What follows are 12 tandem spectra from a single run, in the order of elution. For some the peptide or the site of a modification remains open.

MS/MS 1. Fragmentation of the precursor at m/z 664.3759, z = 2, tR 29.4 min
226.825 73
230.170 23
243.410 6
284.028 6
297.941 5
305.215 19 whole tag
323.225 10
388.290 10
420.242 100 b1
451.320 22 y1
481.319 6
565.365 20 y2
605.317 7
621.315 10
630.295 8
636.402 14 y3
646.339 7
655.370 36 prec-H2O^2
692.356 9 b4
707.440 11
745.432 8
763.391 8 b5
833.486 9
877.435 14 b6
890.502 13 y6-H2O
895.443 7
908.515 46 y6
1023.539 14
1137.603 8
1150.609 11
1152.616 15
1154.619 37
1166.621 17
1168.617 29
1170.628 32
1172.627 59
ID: (tmtpro)-DTNGANK(tmtpro) - 50%

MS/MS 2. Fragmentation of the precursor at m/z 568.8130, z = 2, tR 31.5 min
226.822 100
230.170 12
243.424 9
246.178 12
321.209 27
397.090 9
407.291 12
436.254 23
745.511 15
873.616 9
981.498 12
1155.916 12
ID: no confident match

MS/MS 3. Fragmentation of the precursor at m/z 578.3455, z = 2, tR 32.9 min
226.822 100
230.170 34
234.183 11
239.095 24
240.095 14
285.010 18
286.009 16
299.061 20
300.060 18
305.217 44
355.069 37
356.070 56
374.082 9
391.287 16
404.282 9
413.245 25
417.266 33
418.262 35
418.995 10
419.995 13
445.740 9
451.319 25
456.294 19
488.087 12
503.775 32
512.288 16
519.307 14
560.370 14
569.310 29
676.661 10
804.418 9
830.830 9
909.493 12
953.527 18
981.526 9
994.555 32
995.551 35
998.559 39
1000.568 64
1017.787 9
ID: no confident match

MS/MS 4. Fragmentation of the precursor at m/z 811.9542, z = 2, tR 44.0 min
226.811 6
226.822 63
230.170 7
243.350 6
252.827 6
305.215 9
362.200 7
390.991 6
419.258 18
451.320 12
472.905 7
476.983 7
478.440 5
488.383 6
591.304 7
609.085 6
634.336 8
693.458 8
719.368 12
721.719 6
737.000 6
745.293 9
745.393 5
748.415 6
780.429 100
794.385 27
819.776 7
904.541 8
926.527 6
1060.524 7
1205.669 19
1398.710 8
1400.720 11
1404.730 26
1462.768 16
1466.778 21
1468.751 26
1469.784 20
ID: no peptide assigned

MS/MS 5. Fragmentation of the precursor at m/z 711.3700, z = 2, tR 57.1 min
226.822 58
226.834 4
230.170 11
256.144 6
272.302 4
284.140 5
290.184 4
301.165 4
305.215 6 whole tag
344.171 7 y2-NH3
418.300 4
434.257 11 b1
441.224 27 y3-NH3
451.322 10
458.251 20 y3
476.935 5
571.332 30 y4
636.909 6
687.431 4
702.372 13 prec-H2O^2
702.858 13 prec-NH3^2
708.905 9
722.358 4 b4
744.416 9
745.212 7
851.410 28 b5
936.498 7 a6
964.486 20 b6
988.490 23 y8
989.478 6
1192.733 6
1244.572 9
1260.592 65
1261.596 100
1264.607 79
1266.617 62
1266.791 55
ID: (tmtpro)-ESNSELPWR - 70%

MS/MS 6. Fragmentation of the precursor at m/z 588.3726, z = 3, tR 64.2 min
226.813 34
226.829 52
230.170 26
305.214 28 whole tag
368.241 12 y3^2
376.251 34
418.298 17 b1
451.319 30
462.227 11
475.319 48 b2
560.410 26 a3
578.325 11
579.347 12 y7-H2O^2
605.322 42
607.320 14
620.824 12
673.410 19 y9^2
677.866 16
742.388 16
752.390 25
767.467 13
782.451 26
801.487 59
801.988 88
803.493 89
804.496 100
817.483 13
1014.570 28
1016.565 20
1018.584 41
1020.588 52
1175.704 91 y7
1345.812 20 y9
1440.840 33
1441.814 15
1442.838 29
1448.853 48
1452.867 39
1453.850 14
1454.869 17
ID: (tmtpro)-LGIPLTEQK(tmtpro)R - 55%

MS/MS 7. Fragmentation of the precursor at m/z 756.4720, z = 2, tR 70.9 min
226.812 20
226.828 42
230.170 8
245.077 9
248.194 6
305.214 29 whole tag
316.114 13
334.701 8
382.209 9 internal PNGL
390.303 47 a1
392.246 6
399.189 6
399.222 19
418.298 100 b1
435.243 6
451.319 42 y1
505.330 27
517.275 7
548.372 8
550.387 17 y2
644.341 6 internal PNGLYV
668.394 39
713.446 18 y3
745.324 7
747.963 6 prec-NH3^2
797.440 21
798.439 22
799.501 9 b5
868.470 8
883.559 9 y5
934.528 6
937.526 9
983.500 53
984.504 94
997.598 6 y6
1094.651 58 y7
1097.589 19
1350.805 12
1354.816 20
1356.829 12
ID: (tmtpro)-IPNGLYVK(tmtpro) - 75%

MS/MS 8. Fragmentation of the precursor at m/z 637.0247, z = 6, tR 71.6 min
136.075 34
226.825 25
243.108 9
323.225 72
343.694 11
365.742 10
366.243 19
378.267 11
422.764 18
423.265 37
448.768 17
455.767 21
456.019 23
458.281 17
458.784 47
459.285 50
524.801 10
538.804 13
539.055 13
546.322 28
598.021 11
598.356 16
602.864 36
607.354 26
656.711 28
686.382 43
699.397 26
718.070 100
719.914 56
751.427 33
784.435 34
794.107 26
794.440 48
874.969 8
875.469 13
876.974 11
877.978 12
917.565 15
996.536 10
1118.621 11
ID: not identified

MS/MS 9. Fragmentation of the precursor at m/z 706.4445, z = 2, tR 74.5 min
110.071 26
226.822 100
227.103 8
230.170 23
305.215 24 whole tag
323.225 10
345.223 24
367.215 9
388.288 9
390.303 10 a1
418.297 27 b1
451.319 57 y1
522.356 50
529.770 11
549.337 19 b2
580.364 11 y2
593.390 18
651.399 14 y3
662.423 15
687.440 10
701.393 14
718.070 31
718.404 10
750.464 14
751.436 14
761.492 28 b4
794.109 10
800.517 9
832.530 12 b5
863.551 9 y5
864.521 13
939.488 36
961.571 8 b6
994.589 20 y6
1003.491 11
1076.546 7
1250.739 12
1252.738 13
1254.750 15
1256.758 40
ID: (tmtpro)-IMVLAEK(tmtpro) - 45% or (tmtpro)-IMLVAEK(tmtpro) - 30%

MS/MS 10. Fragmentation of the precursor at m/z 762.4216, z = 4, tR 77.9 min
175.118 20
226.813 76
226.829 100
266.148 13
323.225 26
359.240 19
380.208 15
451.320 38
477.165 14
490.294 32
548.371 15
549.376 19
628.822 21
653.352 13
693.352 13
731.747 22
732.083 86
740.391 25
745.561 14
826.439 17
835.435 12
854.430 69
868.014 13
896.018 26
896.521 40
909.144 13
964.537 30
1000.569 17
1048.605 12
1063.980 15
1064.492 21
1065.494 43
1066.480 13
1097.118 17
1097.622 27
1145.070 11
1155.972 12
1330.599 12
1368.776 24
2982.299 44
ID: unidentified

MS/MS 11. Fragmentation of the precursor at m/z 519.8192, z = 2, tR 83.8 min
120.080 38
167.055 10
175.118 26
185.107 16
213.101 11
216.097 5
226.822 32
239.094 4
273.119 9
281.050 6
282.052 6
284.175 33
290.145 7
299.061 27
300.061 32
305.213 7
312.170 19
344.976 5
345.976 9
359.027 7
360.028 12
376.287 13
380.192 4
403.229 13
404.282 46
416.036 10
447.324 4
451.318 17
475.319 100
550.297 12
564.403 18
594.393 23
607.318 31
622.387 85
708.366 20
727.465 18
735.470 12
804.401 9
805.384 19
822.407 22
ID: no reliable match
A peptide near this m/z would explain some peaks: (tmtpro)-VAFINTGFLDR, 3+, precursor 519.63. Ions: y1 175.118, y2 290.145, y3 403.229, b2 475.319, y4 550.297, y5 607.318, b3 622.387, y6 708.366, b4 735.470, y7 822.407

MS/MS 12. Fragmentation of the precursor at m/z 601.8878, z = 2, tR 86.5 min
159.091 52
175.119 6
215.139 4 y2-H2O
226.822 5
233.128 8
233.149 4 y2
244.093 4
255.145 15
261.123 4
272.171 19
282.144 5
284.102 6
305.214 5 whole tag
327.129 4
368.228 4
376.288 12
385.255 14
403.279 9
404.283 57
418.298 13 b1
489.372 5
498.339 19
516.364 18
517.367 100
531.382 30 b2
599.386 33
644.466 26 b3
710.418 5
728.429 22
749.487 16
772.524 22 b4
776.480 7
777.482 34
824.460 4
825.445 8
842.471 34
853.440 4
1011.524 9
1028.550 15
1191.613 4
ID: (tmtpro)-LLIQPTTL - 70%
Probable co-eluting peptide: (tmtpro)-VIPYWNETILPR, 3+, precursor 602.35. Ions: y1 175.119, y2 272.171, y3 385.255, y4 498.339, b2 517.367, y5 599.386, y6 728.429, b4 777.482, y7 842.471, y8 1028.550, y9 1191.613

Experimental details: The sample is from Bdellovibrio bacteriovorus HD100. Recorded for this sample: strain: HD100 and K-12 MG1655; material: cell pellet; genotype: wild type; medium: Ca/HEPES buffer. Proteins were proteolysed with trypsin. Recorded on Orbitrap Fusion Lumos.